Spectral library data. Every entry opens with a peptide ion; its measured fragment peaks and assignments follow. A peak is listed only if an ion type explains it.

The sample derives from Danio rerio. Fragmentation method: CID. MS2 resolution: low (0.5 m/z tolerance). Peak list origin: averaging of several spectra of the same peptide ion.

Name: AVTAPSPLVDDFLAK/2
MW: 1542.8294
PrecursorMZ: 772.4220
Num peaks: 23
325.20 16 b4-H2O
331.20 5 y3
343.20 7 b4
478.20 4 y4
509.40 10 y9^2 or b6-H2O
527.40 3 b6
601.80 44 y11^2
636.80 22 y12^2
678.40 8 y13-H2O^2
687.40 21 y13^2
708.40 10 y6
737.00 9 y14^2
737.40 10 b8
763.40 41 p-H2O^2
790.40 5 y7-NH3
818.40 7 b9-H2O
1017.60 13 y9
1018.60 6 y9 isotope
1066.60 6 b11
1104.60 8 y10
1184.60 6 y11-NH3
1201.80 100 y11
1202.80 51 y11 isotope
Posterior probability: 0.99

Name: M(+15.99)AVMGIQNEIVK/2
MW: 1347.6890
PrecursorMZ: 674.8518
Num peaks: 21
219.00 24 b2
246.20 8 y2
318.20 43 b3
359.40 10 y3
449.20 14 b4
516.20 8 y9^2
619.20 18 b6
666.00 23 p-H2O^2
713.40 13 y6-NH3
729.40 29 b7-H2O
730.40 33 y6
747.40 9 b7
843.60 12 y7
900.60 79 y8
901.60 36 y8 isotope
1031.60 100 y9
1032.60 56 y9 isotope
1130.80 19 y10
1201.80 14 y11
1202.60 16 b11
1203.60 13 b11 isotope
Posterior probability: 0.99